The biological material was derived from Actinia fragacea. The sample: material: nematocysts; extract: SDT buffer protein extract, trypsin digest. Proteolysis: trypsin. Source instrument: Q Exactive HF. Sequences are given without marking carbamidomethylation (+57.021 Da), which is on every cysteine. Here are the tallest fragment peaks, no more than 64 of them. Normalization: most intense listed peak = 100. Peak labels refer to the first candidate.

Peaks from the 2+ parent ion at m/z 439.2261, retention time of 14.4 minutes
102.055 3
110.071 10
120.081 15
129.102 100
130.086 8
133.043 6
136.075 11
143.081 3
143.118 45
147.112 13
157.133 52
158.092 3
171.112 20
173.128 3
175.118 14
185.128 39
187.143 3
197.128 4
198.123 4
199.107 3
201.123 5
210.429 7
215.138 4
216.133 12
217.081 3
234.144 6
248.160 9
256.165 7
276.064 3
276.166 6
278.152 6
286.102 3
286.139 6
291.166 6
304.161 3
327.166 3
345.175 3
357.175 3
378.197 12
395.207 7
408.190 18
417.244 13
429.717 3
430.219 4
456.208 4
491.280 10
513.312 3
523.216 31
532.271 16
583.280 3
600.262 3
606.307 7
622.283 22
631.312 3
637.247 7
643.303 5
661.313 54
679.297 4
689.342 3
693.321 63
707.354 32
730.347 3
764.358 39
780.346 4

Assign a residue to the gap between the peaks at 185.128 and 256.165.
The difference is 71.037, which corresponds to alanine (A), residue mass 71.037.

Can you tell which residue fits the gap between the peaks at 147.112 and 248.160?
The gap amounts to 101.048; the matching residue is threonine (T) at residue mass 101.048.

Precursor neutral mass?
Neutral mass: 876.438 Da; formula: (m/z − 1.00728) × 2.

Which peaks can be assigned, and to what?
147.112 y1, 248.160 y2, 408.190 y3, 523.216 y4, 622.283 y5, 693.321 y6, 764.358 y7, 185.128 b2, 256.165 b3, 129.102 y1-18, 130.086 y1-17, 157.133 a2, 430.219 prec-18^2, 286.139 int(AVD), 357.175 int(AAVD), 133.043 Imm-C(cam)

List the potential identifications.
- LAAVDCTK	confident

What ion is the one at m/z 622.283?
mz=622.283; ion=y5; description=the last 5 residues (VDCTK), charge 1+